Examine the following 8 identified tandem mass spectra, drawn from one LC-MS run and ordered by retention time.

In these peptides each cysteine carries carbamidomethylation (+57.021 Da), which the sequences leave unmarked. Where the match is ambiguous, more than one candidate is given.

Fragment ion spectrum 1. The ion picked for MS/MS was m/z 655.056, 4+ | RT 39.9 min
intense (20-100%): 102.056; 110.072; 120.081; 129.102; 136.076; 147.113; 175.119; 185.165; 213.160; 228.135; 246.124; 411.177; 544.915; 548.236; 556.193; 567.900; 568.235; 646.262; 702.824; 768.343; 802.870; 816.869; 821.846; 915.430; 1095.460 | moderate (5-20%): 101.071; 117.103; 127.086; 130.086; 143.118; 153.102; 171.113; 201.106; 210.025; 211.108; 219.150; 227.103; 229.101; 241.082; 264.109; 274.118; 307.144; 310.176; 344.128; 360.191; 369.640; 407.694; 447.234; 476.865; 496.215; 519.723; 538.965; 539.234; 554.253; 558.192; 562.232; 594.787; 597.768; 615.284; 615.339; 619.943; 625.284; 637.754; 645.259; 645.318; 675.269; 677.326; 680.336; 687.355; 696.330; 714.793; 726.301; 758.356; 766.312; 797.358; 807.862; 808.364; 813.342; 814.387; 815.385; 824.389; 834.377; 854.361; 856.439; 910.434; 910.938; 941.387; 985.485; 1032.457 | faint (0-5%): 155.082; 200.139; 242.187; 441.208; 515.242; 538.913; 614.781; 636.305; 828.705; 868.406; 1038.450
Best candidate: VQLKEEEEPMDTSSVTHTEHYK [99%]
Peak labels:
101.071: imm Q
102.056: imm E
110.072: imm H
129.102: y1-H2O
130.086: y1-NH3
136.076: imm Y
147.113: y1
200.139: a2
211.108: b2-NH3
228.135: b2
310.176: y2
344.128: internal PMD
407.694: y6++
447.234: y3
544.915: y14+++
594.787: y10++
636.305: y11-H2O++
677.326: y5
702.824: y12++
768.343: y13++
797.358: y20+++
807.862: y14-H2O++
808.364: y14-NH3++
814.387: y6
816.869: y14++
856.439: b7
915.430: y7
985.485: b8

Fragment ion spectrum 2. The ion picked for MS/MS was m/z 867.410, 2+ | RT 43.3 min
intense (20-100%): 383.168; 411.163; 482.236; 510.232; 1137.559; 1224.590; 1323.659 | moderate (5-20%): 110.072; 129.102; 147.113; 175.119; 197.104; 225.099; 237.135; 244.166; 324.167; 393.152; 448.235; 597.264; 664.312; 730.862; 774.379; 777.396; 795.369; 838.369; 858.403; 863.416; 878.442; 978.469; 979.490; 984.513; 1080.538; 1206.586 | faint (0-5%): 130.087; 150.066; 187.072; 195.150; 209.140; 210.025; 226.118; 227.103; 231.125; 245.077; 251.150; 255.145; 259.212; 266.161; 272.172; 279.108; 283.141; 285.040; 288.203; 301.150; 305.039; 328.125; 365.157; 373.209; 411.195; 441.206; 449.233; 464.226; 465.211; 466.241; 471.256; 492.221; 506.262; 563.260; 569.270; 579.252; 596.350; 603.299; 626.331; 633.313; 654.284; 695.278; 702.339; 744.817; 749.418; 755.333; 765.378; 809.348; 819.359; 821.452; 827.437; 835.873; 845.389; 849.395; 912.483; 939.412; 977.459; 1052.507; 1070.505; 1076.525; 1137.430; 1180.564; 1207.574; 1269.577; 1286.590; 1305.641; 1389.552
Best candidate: GESHVSGTTTLTDCLR [99%]
Peak labels:
110.072: imm H
175.119: y1
187.072: b2
197.104: internal SH-CO
209.140: internal HV-CO
225.099: internal SH
237.135: internal HV
288.203: y2
324.167: internal SHV
383.168: a4
393.152: b4-H2O
411.163: b4
448.235: y3
482.236: a5
492.221: b5-H2O
510.232: b5
563.260: y4
569.270: a6
579.252: b6-H2O
597.264: b6
654.284: b7
664.312: y5
730.862: y13++
755.333: b8
765.378: y14-H2O++
774.379: y14++
777.396: y6
838.369: b9-H2O
858.403: prec-H2O++
878.442: y7
939.412: b10-H2O
979.490: y8
1052.507: b11-H2O
1070.505: b11
1080.538: y9
1137.559: y10
1206.586: y11-H2O
1207.574: y11-NH3
1224.590: y11
1286.590: b13
1305.641: y12-H2O
1323.659: y12

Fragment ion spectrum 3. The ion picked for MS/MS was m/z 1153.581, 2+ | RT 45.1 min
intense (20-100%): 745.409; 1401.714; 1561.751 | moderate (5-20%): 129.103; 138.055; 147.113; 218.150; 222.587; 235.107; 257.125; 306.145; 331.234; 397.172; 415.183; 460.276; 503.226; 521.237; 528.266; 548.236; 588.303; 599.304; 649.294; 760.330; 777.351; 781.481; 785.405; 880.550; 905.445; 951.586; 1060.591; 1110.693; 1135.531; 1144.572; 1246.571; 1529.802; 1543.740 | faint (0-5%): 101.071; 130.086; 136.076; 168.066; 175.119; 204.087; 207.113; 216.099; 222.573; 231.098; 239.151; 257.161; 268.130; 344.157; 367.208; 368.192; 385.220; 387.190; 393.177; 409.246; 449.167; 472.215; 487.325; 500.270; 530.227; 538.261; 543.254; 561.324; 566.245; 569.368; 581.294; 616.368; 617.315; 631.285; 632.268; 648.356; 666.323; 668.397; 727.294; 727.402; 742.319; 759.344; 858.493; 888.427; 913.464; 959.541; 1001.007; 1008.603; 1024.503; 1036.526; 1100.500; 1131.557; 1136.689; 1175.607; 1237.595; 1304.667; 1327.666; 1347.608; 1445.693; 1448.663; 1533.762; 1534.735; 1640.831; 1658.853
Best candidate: SFASQQQKPEDTTIPSTELAK [99%]
Peak labels:
101.071: imm Q
129.103: y1-H2O
130.086: y1-NH3
147.113: y1
207.113: a2
216.099: internal SQ
218.150: y2
231.098: internal TE
235.107: b2
257.125: internal QQ
257.161: internal QK
306.145: b3
331.234: y3
344.157: internal SQQ
385.220: internal QQK
393.177: b4
415.183: internal PSTE
460.276: y4
472.215: internal SQQQ
503.226: b5-H2O
521.237: b5
528.266: internal PSTEL
561.324: y5
599.304: internal PSTELA
631.285: b6-H2O
632.268: b6-NH3
648.356: y6
649.294: b6
727.402: y7-H2O
745.409: y7
759.344: b7-H2O
760.330: b7-NH3
777.351: b7
858.493: y8
888.427: b8-NH3
905.445: b8
959.541: y9
1001.007: y18++
1036.526: y19++
1060.591: y10
1144.572: prec-H2O++
1175.607: y11
1246.571: b11
1304.667: y12
1347.608: b12
1401.714: y13
1448.663: b13
1529.802: y14
1533.762: a14
1543.740: b14-H2O
1561.751: b14
1640.831: y15-NH3

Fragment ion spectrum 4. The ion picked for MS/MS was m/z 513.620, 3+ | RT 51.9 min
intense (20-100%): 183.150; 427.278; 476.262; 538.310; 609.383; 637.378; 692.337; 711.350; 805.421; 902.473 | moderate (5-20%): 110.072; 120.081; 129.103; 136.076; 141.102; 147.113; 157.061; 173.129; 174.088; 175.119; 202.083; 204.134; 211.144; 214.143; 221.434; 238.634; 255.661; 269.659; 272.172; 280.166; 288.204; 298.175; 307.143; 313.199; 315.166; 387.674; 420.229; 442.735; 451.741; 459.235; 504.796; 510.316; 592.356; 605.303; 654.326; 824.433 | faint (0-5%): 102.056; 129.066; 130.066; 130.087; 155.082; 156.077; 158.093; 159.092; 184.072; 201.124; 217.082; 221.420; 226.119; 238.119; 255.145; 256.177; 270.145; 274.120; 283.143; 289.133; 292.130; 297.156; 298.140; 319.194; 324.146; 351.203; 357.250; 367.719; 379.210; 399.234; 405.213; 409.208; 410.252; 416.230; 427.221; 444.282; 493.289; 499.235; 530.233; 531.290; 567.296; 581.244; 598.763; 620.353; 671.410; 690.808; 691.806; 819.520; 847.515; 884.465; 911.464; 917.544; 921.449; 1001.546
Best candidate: RVGPQVPLSEPGFR [99%]
Peak labels:
102.056: imm E
120.081: imm F
155.082: internal GP
158.093: y1-NH3
173.129: internal LS-CO
175.119: y1
183.150: internal PL-CO
201.124: internal LS
211.144: internal PL
217.082: internal SE
226.119: internal PQ
238.634: y4++
256.177: b2
269.659: b5++
280.166: internal PLS-H2O
298.175: internal PLS
313.199: b3
319.194: b6++
367.719: b7++
379.210: y3
410.252: b4
427.221: internal PLSE
442.735: y8-H2O++
451.741: y8++
459.235: y4-NH3
476.262: y4
510.316: a5
538.310: b5
605.303: y5
609.383: a6
620.353: b6-NH3
637.378: b6
692.337: y6
805.421: y7
819.520: a8
847.515: b8
884.465: y8-H2O
902.473: y8
1001.546: y9

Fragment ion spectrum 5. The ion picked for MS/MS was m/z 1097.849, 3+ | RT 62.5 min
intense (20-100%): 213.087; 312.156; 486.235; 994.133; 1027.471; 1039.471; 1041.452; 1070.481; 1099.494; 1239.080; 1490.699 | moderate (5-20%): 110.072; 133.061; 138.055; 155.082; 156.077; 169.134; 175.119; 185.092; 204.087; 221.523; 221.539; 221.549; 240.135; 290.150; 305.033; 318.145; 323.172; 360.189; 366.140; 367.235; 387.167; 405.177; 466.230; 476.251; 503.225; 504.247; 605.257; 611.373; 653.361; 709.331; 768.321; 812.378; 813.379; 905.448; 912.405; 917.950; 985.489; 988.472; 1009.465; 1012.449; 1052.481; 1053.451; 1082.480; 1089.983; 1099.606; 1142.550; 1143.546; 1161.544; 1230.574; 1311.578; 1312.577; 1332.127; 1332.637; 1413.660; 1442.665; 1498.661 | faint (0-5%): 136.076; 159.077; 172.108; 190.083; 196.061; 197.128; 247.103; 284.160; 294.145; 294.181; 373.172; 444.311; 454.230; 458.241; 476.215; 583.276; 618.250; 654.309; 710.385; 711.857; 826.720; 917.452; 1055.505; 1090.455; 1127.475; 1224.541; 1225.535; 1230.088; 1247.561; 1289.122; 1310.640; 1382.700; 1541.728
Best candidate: DPVPGYSVPAAEHSTITAWGKDHEKDAFEH [90%]
Peak labels:
110.072: imm H
136.076: imm Y
156.077: y1
185.092: a2
213.087: b2
240.135: internal PAA
284.160: a3
294.145: b3-H2O
294.181: internal PVP
312.156: b3
318.145: internal PGY
373.172: internal EKD
405.177: internal PGYS
466.230: b5
503.225: y4
504.247: internal PGYSV
618.250: y5
994.133: y27+++
1012.449: y8
1127.475: y9
1230.574: y22-NH3++
1239.080: y22++
1332.127: y24++
1332.637: y24++ isotope
1413.660: y25++
1490.699: y27++
1498.661: y12

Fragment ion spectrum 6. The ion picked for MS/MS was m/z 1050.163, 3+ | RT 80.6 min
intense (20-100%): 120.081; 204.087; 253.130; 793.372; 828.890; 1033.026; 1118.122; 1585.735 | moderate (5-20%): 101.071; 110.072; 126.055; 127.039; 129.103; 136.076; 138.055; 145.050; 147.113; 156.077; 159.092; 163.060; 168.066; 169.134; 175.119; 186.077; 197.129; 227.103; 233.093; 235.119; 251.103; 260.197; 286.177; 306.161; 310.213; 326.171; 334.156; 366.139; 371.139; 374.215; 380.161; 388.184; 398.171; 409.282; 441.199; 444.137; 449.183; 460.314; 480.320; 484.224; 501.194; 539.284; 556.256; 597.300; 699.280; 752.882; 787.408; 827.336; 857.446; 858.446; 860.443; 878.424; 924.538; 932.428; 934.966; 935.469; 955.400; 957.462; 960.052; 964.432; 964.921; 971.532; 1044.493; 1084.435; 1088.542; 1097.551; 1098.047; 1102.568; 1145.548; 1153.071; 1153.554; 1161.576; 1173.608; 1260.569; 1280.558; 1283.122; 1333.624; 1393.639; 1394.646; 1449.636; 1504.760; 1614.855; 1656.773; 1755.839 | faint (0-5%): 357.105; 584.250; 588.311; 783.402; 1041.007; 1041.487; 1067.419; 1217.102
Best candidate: YSFWDQQEPVIVAPEVDTSSSSVSKEPH [99%]
Peak labels:
101.071: imm Q
110.072: imm H
120.081: imm F
136.076: imm Y
156.077: y1
159.092: imm W
169.134: internal PV-CO
197.129: internal PV
227.103: internal EP
233.093: b2-H2O
235.119: y2-H2O
251.103: b2
253.130: y2
306.161: internal FW-CO
310.213: internal PVI
326.171: internal EPV
334.156: internal FW
380.161: b3-H2O
398.171: b3
409.282: internal PVIV
441.199: internal PEVD
449.183: internal FWD
480.320: internal PVIVA
501.194: internal DQQE
556.256: a4
584.250: b4
597.300: y5
699.280: b5
783.402: y7
793.372: y15++
827.336: b6
828.890: y16++
878.424: y17++
934.966: y18++
935.469: y18++ isotope
955.400: b7
957.462: y9
1033.026: y20++
1044.493: y10
1067.419: b8-NH3
1084.435: b8
1088.542: y21-H2O++
1097.551: y21++
1098.047: y21++ isotope
1145.548: y11
1153.071: y22-NH3++
1161.576: y22++
1217.102: y23-NH3++
1260.569: y12
1280.558: b10
1283.122: y24++
1393.639: b11
1394.646: b11 isotope
1585.735: y15
1656.773: y16
1755.839: y17

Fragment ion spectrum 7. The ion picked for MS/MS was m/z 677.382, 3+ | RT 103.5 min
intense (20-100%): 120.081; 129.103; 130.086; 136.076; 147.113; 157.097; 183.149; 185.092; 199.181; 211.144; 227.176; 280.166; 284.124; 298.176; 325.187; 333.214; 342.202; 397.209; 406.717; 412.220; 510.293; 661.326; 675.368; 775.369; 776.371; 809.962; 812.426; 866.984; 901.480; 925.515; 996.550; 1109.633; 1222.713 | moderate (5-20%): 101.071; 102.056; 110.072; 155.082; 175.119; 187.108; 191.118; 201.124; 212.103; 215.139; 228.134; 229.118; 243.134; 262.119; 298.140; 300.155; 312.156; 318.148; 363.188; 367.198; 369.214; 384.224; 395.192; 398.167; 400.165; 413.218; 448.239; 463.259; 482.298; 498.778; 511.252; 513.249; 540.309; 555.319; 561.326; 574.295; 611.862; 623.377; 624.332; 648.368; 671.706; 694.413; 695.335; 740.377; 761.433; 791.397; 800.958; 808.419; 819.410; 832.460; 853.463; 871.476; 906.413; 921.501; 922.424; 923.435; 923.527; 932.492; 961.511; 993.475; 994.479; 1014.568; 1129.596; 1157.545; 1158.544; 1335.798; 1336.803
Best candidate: SPLNPGELLIALHNIDSVK [99%]
Peak labels:
102.056: imm E
110.072: imm H
129.103: y1-H2O
130.086: y1-NH3
147.113: y1
155.082: internal PG
157.097: a2
183.149: internal PL-CO
185.092: b2
187.108: internal SV
199.181: internal LL-CO
201.124: internal ID-CO
211.144: internal PL
212.103: internal NP
227.176: internal LL
228.134: internal LN
229.118: internal ID
280.166: b3-H2O
284.124: internal PGE
298.176: b3
325.187: internal PLN
333.214: y3
384.224: a4
395.192: b4-NH3
397.209: internal PGEL
398.167: internal NPGE
406.717: y7++
412.220: b4
448.239: y4
463.259: y8++
498.778: y9++
510.293: internal PGELL
555.319: y10++
561.326: y5
611.862: y11++
623.377: internal PGELLI
648.368: y18+++
671.706: prec-NH3+++
675.368: y6
695.335: b7
761.433: y14++
791.397: b8-NH3
800.958: y15-H2O++
808.419: b8
809.962: y15++
812.426: y7
866.984: y16++
921.501: b9
923.527: y17++
925.515: y8
996.550: y9
1109.633: y10
1222.713: y11
1335.798: y12
1336.803: y12 isotope
Probably co-isolated: ELGQTLIDGGILDDIISEK, charge 3, m/z 677.03; its peaks: b2 243.134, b3 300.155, y3 363.188, y7 819.410, y8 932.492

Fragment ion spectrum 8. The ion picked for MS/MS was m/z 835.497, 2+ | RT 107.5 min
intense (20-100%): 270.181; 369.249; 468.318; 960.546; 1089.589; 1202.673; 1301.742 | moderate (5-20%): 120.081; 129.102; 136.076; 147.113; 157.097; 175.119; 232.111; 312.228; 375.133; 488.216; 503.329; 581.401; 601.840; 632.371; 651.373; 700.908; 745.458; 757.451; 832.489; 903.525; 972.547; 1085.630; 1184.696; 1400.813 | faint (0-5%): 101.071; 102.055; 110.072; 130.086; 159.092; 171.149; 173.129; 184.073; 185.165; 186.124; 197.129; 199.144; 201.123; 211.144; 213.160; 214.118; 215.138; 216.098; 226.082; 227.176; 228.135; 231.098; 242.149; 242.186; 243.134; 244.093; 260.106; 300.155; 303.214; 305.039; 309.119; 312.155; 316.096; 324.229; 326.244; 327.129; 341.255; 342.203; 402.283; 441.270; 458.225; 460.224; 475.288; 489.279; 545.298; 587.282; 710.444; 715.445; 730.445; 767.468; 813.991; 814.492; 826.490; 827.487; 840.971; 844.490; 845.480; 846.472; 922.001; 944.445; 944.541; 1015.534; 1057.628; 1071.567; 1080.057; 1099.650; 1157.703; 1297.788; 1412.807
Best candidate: (+43.01)-LIVVLEGASLETVKVG [90%]
Peak labels:
102.055: imm E
129.102: a1
157.097: b1
171.149: internal VV-CO
173.129: internal SL-CO
185.165: internal IV-CO
199.144: internal VV
201.123: internal SL
213.160: internal IV
216.098: internal GAS
231.098: internal ET
242.186: a2
243.134: internal LE
270.181: b2
341.255: a3
342.203: internal VLE
369.249: b3
468.318: b4
503.329: y5
545.298: y11++
581.401: b5
601.840: y12++
632.371: y6
651.373: y13++
700.908: y14++
710.444: b6
745.458: y7
757.451: y15++
767.468: b7
826.490: prec-H2O++
832.489: y8
903.525: y9
960.546: y10
1071.567: y11-H2O
1089.589: y11
1202.673: y12
1301.742: y13
1400.813: y14

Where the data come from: The sample under study is from Homo sapiens. The fragments were produced by HCD.